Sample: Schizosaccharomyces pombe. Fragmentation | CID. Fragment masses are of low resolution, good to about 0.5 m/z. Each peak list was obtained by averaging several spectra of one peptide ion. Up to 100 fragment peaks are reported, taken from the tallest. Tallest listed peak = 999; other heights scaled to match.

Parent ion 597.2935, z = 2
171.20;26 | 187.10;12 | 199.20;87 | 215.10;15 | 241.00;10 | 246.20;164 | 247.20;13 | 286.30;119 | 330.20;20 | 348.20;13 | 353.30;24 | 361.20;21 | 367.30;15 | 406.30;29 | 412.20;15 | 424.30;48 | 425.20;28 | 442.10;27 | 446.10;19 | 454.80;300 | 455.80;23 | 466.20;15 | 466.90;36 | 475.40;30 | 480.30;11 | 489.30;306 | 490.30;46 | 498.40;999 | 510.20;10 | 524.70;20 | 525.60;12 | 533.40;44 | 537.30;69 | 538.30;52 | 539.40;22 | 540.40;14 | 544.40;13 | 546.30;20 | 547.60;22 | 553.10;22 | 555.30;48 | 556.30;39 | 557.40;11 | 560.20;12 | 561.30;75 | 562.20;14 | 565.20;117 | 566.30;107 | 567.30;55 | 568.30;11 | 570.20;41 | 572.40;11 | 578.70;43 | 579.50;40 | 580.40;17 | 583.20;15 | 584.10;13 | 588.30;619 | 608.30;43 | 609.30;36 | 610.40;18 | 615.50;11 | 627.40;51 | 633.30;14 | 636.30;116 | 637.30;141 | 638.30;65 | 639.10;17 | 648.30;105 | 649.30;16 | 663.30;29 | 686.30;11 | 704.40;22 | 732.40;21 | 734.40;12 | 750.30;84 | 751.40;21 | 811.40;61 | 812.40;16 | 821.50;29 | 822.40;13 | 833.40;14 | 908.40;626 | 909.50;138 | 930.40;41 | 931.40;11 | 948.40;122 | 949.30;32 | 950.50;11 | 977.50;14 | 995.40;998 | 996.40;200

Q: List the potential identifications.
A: VVSPYSAEDAR
Confidence: confident, 99%

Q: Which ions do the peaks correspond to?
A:
246.20 y_2 +AR
361.20 y_3 +D
490.30 y_4 +E
561.30 y_5 +A
648.30 y_6 +S
811.40 y_7 +Y
406.30 y_7(2+)
908.40 y_8 +P
454.80 y_8(2+)
995.40 y_9 +S
498.40 y_9(2+)
199.20 b_2 +VV
286.30 b_3 +S
546.30 b_5 +PY
704.40 b_7 +SA
948.40 b_9 +ED
489.30 y_9-18(2+)
930.40 b_9-18
171.20 a_2
588.30 precursor-18(2+)
562.20 y_5 13C
649.30 y_6 13C
812.40 y_7 13C
909.50 y_8 13C
931.40 b_9-18 13C
949.30 b_9 13C
996.40 y_9 13C

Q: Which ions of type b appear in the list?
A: b2, b3, b5, b7 and b9.

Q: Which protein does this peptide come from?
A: Pyruvate dehydrogenase E1 component subunit beta, mitochondrial (pdb1, Q09171), residues 179 to 189.

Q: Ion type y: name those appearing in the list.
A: y2, y3, y4, y5, y6, y7, y8 and y9.

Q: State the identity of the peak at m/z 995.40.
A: Ion: y_9. m/z: 995.40. Corresponds to the last 9 residues (SPYSAEDAR), charge 1+.